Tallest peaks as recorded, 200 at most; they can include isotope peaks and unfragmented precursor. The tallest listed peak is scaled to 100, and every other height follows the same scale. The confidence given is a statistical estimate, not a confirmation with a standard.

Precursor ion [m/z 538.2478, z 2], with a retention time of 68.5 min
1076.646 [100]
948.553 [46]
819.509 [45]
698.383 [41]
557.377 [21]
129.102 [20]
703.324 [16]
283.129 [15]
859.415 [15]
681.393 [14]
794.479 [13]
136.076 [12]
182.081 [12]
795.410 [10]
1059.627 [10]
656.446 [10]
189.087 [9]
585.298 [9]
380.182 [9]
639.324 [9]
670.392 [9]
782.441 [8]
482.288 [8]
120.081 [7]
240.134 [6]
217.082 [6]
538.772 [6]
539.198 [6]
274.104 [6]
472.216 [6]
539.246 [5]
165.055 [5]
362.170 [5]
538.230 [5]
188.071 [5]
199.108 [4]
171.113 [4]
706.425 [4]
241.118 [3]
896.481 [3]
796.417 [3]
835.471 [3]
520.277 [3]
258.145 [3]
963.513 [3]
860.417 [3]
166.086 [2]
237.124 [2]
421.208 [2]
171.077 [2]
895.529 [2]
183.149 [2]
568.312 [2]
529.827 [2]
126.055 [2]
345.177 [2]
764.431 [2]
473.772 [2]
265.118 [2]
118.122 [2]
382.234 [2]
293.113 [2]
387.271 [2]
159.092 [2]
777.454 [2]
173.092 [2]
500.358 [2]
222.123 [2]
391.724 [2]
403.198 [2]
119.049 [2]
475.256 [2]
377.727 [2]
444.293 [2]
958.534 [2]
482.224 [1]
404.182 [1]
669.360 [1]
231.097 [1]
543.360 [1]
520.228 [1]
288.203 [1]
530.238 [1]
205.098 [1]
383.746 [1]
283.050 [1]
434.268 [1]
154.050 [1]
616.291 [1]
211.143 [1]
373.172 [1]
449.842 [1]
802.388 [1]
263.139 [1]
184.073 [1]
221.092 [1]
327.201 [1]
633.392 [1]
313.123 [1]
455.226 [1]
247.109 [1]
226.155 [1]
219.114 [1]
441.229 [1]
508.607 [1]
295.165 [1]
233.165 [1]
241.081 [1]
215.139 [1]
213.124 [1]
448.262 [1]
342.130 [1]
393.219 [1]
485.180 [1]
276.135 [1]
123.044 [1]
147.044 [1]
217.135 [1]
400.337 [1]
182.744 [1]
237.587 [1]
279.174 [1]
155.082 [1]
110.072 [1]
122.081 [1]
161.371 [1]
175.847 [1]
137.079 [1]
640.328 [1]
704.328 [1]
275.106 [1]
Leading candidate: SEGVSM(+15.99)RFF
Confidence in the match: 90%
Error: +0.6 ppm; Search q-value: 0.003; Measured neutral mass: 1074.481 Da; Stretches of unproven order: S1-E2, M6-F8
Peak assignments:
120.081: immonium F
166.086: y1
189.087: a2
217.082: b2
274.104: b3
275.106: b3 M+1
345.177: a4
373.172: b4
421.208: y7-H2O^2
616.291: y4
639.324: y5-CH4SO
640.328: y5-CH4SO M+1
703.324: y5
704.328: y5 M+1
795.410: y7-CH4SO
796.417: y7-CH4SO M+1
802.388: y6
859.415: y7
860.417: y7 M+1
Likely also present: KEYVGIVRL (2+), giving b2 258.145, y2 288.203, y3 387.271, y4 500.358, b4 520.277, y5 557.377, y6 656.446, y7 819.509, y8 948.553

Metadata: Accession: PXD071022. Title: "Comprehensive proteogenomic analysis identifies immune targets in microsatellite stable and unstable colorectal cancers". Taxonomy: Homo sapiens. Sample conditions: material: primary tumor tissue (sigmoid colon); clinical group: colon adenocarcinoma; extract: HLA class I peptides (W6/32 immunoprecipitation). These are peptides measured without any protease digest. Acquisition was done on Orbitrap Ascend.